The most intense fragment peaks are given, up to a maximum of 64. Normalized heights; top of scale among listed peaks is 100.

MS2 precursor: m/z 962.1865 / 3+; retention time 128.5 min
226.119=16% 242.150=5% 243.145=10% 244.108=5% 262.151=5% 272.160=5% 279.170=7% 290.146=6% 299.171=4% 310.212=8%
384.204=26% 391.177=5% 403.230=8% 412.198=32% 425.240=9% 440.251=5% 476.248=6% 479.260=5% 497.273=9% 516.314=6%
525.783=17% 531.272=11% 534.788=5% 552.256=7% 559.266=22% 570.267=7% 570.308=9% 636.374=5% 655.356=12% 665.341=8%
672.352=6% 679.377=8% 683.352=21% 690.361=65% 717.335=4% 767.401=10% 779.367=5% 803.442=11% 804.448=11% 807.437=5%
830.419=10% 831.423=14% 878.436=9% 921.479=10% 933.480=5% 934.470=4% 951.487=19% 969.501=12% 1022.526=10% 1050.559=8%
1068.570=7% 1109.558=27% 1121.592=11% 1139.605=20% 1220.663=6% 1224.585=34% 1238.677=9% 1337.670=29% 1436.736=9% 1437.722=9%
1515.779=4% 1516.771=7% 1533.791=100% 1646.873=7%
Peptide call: QILGQLDGGSVAVLPVIDSTNQYLLDR
Chance of being right: 99%
Mass error: +1.2 ppm; Matched intensity: 50%; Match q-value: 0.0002; Protein's organism: Escherichia coli; Observed mass: 2883.538 Da; Stretches of unproven order: Q1-I2, L3-S10, D26-R27
Interpreted peaks: 290.146 y2 +DR, 403.230 y3 +L, 516.314 y4 +L, 679.377 y5 +Y, 807.437 y6 +Q, 921.479 y7 +N, 1022.526 y8 +T, 1109.558 y9 +S, 1224.585 y10 +D, 1337.670 y11 +I, 1436.736 y12 +V, 1533.791 y13 +P, 767.401 y13²⁺, 1646.873 y14 +L, 242.150 b2 +QI, 969.501 b10, 1068.570 b11 +V, 1139.605 b12 +A, 1238.677 b13 +V, 1515.779 y13-H2O, 1516.771 y13-NH3, 636.374 b6-NH3, 951.487 b10-H2O, 1050.559 b11-H2O, 1121.592 b12-H2O, 1220.663 b13-H2O, 299.171 internal LGQ, 310.212 internal VLP, 425.240 internal PVID

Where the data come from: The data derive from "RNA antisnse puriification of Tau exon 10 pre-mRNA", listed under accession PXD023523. The origin of the sample is Homo sapiens. Sample details: strain: SH-SY5Y; material: cells; genotype: stably expressing Tau minigene; treatment: Tau minigene pre-mRNA probe pull-down; extract: RNA antisense purification after UV crosslinking. Peptides were generated by digestion with trypsin. Fragmentation was carried out by HCD, with Q Exactive HF as the instrument.